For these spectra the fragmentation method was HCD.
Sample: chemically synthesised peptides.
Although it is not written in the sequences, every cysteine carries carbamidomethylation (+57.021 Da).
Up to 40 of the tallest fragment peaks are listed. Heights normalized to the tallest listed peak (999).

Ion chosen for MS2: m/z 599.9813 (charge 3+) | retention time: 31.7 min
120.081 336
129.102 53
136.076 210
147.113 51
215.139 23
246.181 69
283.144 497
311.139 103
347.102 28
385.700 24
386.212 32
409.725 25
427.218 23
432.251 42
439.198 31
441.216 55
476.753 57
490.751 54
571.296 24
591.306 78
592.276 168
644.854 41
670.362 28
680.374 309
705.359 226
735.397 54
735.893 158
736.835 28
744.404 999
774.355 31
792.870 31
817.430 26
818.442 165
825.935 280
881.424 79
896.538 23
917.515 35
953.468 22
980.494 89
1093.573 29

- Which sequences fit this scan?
  FYQARSQVLLCGEVK
Confidence: near certain

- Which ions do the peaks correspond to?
  744.404 [y(13) 2+]; 283.144 [a(2)]; 120.081 [Imm-F]; 680.374 [y(12) 2+]; 825.935 [y(14) 2+]; 705.359 [y(6)]; 136.076 [Imm-Y]; 592.276 [y(5)]; 818.442 [y(7)]; 735.893 [y(13)-NH3 2+]; 311.139 [b(2)]; 980.494 [b(8)]; 881.424 [b(7)]; 246.181 [y(2)]; 441.216 [b(7) 2+]; 735.397 [y(13)-H2O 2+]; 490.751 [b(8) 2+]; 129.102 [y(1)-H2O]; 147.113 [y(1)]; 644.854 [y(11) 2+]; 917.515 [y(8)]; 439.198 [b(3)]; 1093.573 [b(9)]; 347.102 [int CGE]; 409.725 [y(7) 2+]

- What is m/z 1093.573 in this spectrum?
  The annotation at m/z 1093.573 is b(9), which stands for the first 9 residues (FYQARSQVL), charge 1+.

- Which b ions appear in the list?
  b2, b3, b7, b8 and b9.

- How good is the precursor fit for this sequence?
  The theoretical value, m/z 599.9821, yields a relative error of -1.3 ppm.